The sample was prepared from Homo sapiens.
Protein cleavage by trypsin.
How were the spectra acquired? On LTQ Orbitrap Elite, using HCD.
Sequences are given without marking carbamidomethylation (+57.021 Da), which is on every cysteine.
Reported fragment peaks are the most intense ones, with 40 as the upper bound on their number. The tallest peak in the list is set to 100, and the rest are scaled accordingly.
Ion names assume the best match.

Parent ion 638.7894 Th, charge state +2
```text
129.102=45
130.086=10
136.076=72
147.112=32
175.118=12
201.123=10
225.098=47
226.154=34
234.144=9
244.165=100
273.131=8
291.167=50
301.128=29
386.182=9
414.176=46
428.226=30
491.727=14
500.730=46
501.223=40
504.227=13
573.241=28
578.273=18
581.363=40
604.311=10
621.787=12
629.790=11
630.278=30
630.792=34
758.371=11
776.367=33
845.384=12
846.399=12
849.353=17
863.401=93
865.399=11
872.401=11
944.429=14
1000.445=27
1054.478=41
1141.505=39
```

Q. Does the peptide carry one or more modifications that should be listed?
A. Yes. To report: acetylation on the N-terminus.

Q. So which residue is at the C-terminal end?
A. Lysine, i.e. K.

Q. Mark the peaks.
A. {"147.112": "y1 +K", "234.144": "y2 +S", "291.167": "y3 +G", "428.226": "y4 +H", "776.367": "y8", "863.401": "y9 +S", "1000.445": "y10 +H", "500.730": "y10++", "414.176": "b3 +[+42.0106]-AYH", "849.353": "b8", "129.102": "y1-H2O", "130.086": "y1-NH3", "845.384": "y9-H2O", "491.727": "y10-H2O++", "386.182": "a3", "629.790": "prec-H2O++", "630.278": "prec-NH3++", "225.098": "internal HS", "301.128": "internal YH", "136.076": "Y immonium"}

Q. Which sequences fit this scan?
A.
  [+42.0106]-AYHSGYGAHGSK [confident]